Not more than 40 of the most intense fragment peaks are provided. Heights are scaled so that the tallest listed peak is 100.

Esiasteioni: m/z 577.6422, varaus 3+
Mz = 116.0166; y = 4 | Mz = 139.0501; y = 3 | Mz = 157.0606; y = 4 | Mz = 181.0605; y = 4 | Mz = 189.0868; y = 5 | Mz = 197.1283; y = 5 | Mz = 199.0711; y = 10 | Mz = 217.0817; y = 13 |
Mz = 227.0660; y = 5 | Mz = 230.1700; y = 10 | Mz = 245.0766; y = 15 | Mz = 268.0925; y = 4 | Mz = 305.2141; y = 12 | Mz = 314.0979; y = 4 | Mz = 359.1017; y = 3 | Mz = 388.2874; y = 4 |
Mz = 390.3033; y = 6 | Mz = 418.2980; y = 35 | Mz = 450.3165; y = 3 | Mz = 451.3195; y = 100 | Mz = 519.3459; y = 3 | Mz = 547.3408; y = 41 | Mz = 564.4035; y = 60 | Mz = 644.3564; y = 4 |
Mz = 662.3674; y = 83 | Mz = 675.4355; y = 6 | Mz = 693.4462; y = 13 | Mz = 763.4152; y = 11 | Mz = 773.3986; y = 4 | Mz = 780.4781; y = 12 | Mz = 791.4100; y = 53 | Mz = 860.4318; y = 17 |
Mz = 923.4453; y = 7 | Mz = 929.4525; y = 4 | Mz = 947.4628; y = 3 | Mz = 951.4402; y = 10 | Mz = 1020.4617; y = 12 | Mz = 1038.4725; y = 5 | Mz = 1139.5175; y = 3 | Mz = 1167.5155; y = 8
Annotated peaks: 451.3195 is y1 +K(+304.21) | 564.4035 is y2 +L | 693.4462 is y3 +E | 780.4781 is y4 +S | 418.2980 is b1 +(+304.21)-L | 547.3408 is b2 +E | 662.3674 is b3 +D | 791.4100 is b4 +E | 951.4402 is b5 +C(+57.02) | 1038.4725 is b6 +S | 1167.5155 is b7 +E | 675.4355 is y3-H2O | 644.3564 is b3-H2O | 773.3986 is b4-H2O | 1020.4617 is b6-H2O | 390.3033 is a1 | 519.3459 is a2 | 763.4152 is a4 | 923.4453 is a5 | 1139.5175 is a7 | 189.0868 is internal-SE-CO | 199.0711 is internal-SE-H2O | 217.0817 is internal-SE | 227.0660 is internal-ED-H2O | 245.0766 is internal-ED | 305.2141 is whole tag
Candidate: (+304.21)-LEDEC(+57.02)SELK(+304.21)
Match confidence: almost certain
Modified residues: a TMTpro tag on the N-terminus, carbamidomethylation on C5 and a TMTpro tag on K9 | Formula: C61[13C]14H125N13[15N]4O26S | Explained intensity: 88% | Bonds covered: 8 of 8

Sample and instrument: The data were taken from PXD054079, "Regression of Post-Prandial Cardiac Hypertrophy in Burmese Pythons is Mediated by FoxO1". Sample organism: Python bivittatus. Experimental condition: material: heart ventricle tissue; mixed: pooled feeding timepoints (TMT multiplex). The digesting enzyme was trypsin. Data acquired on Q Exactive HF-X. Fragment peaks have been charge-reduced to 1+ wherever their charge could be determined.